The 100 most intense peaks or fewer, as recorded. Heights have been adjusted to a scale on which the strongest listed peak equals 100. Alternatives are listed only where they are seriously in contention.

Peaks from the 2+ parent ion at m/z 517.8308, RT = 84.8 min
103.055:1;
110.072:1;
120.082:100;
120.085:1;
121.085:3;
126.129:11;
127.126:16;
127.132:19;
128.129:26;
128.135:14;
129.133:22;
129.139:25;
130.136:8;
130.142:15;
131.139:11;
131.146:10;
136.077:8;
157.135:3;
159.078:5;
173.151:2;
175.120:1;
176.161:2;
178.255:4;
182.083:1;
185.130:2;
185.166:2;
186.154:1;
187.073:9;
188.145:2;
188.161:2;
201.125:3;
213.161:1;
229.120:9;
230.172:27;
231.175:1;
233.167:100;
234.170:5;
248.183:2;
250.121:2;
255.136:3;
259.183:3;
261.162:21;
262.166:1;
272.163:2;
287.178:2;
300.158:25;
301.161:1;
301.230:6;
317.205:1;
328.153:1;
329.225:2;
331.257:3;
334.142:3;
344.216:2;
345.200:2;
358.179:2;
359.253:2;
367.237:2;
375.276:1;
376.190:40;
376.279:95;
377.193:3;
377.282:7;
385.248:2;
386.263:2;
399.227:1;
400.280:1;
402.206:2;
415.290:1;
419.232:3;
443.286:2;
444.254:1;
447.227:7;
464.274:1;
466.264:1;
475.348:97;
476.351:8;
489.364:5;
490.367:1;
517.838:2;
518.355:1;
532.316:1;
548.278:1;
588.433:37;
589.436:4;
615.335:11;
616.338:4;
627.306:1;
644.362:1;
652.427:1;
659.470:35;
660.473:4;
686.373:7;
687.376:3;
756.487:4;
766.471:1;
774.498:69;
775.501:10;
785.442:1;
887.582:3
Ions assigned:
120.082: imm. F
233.167: a2+
475.348: y2+
376.279: y1+
774.498: y5+
376.190: b3+
588.433: y3+
659.470: y4+
230.172: cleaved tag
128.129: reporter ion
300.158: int(IDA)
129.139: reporter ion
129.133: reporter ion
261.162: b2+
127.132: reporter ion
127.126: reporter ion
130.142: reporter ion
128.135: reporter ion
131.139: reporter ion
126.129: reporter ion
131.146: reporter ion
775.501: y5+ 13C
229.120: int(ID)
187.073: int(DA)
130.136: reporter ion
476.351: y2+ 13C
447.227: b4+
377.282: y1+ 13C
234.170: a2+ 13C
159.078: int(DA-CO)
589.436: y3+ 13C
660.473: y4+ 13C
756.487: y5-H2O+
377.193: b3+ 13C
121.085: imm. F 13C
157.135: int(AL-CO)
419.232: a4+
201.125: int(ID-CO)
887.582: y6+
185.166: int(LV-CO)
185.130: int(AL)
359.253: y1-NH3+
358.179: b3-H2O+
262.166: b2+ 13C
213.161: int(LV)
399.227: int(DALV)
301.161: int(IDA) 13C
231.175: cleaved tag 13C
Best hit: FIDALVK[TMT6plex]
Reliability: 99%
PTMs: a TMT 6/10/11-plex tag on K7; Theoretical neutral mass: 1033.6375 Da; Mass error: +9.2 ppm; Bonds covered: 6 of 6; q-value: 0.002; From protein: Peptidoglycan-binding LysM (Dhaf_2242, B8FSR2); Position in protein: 319-325; Organism: Desulfitobacterium hafniense; Precursor neutral mass: 1033.647 Da

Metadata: Biological source: Desulfitobacterium hafniense DCB-2. The sample: strain: DCB-2; material: cells; extract: OFF-Gel peptide fraction; fraction: 04. The proteins were cleaved with trypsin. Acquisition: HCD on Orbitrap Fusion Lumos.